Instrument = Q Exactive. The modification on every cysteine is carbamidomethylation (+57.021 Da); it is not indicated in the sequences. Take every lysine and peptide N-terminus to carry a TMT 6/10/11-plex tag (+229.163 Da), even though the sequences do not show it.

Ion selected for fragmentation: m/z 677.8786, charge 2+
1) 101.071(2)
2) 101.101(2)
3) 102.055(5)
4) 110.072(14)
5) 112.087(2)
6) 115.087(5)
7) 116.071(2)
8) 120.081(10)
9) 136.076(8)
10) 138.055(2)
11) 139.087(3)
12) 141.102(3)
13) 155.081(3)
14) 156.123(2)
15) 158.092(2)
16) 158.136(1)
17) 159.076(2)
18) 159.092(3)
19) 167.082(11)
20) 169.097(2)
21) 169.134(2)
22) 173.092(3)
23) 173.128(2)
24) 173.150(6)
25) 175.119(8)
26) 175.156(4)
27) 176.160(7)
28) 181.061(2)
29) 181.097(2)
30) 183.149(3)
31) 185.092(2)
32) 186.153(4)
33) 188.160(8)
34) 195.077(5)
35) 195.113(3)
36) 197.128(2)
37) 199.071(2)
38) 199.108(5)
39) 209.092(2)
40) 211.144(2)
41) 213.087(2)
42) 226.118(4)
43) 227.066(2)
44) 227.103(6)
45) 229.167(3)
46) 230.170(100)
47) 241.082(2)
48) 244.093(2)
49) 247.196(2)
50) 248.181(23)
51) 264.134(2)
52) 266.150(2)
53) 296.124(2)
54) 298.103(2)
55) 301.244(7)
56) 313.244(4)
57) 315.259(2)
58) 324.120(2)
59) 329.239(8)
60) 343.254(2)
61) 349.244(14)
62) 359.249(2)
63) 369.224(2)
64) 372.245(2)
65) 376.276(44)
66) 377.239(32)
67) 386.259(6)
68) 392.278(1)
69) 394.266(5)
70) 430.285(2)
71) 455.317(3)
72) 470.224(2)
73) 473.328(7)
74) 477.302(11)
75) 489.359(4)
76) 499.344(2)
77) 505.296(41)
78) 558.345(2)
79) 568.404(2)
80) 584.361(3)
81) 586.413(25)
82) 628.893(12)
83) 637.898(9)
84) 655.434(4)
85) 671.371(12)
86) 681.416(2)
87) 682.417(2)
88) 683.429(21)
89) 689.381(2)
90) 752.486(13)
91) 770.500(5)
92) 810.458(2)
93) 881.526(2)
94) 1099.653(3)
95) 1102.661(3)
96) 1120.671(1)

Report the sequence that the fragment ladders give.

The precursor is at m/z 677.8786, its charge is 2+, and its neutral mass is 1353.743 Da.

y ladder (C-terminus first), start = water + proton (19.018):
y1 376.276: +357.258 = K(+229.16)
y2 489.359: +113.083 = L/I
y3 586.413: +97.054 = P
The last y ion falls 768.34 short of MH+, which corresponds to residues not identified by this step

From a start of one proton (1.007), the b ions read from the N-terminal end:
b1 377.239: +376.232 = F with the terminal +229.16
b2 505.296: +128.057 = Q

b 505.296 plus y 586.413 differs from the neutral mass plus two protons by 264.05 = residues not identified by this step

These steps get as far as FQ{264.05}PLK, leaving the gaps open. L is written for L/I.

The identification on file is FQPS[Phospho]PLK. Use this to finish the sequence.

264.05 Da is PS[Phospho], whose residues add up to 264.051.
Calculated mass 1353.746 Da; observed 1353.743 Da.

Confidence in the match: near certain, 99%
Fragment assignments:
m/z 101.071: imm. Q
m/z 120.081: imm. F
m/z 230.170: intact tag
m/z 349.244: a1
m/z 359.249: y1-NH3
m/z 376.276: y1
m/z 377.239: b1
m/z 477.302: a2
m/z 489.359: y2
m/z 505.296: b2
m/z 568.404: y3-H2O
m/z 586.413: y3
m/z 628.893: prec-H3PO4++
m/z 655.434: y4-H3PO4
m/z 671.371: b4-H3PO4
m/z 752.486: y5-H3PO4